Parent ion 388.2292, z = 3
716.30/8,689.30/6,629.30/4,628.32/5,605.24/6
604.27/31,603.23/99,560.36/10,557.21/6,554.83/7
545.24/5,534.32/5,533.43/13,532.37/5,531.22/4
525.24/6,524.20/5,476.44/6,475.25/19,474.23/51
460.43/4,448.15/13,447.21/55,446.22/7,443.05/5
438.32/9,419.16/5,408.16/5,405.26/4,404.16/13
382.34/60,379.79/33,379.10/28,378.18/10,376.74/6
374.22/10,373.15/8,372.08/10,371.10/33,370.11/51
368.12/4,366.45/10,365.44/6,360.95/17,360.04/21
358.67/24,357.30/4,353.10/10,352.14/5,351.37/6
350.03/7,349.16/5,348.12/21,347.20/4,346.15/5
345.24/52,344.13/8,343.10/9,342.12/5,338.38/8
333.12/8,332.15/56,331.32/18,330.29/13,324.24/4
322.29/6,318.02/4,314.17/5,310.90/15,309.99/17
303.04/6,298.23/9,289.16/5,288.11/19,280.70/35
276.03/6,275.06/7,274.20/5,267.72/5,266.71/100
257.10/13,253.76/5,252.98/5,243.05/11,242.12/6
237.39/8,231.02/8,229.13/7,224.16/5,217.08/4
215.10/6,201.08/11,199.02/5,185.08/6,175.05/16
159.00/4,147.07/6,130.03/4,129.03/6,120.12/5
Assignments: 175.05 (y_1), 288.11 (y_2), 474.23 (y_3), 603.23 (y_4), 716.30 (y_5), 358.67 (y_5^2), 533.43 (y_8^2), 348.12 (b_3), 447.21 (b_4), 560.36 (b_5), 280.70 (b_5^2), 689.30 (b_6), 345.24 (b_6^2), 438.32 (b_7^2), 382.34 (precursor-H2O^3), 159.00 (Imm-W), 448.15 (b_4 M+1), 475.25 (y_3 M+1), 604.27 (y_4 M+1)
Ranked matches:
* PLHVIEWLR [0.99]
Mods: none; Molecular formula: C56H87N15O12; Monoisotopic mass: 1161.6659 Da; Bonds covered: 7 of 8; Specificity: one end was not made by the enzyme; Stretches of unproven order: L2-H3

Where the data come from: Synthetic tryptic peptide pools, 1 h LC gradient, Orbitrap Fusion Lumos, DDA with HCD, ion trap CID, ETD fragmentation methods. Conditions of this sample: run type: standard; material: synthetic tryptic peptide pool. These are CID spectra. MS2 resolution: low (0.5 m/z tolerance). Sample: chemically synthesised peptides.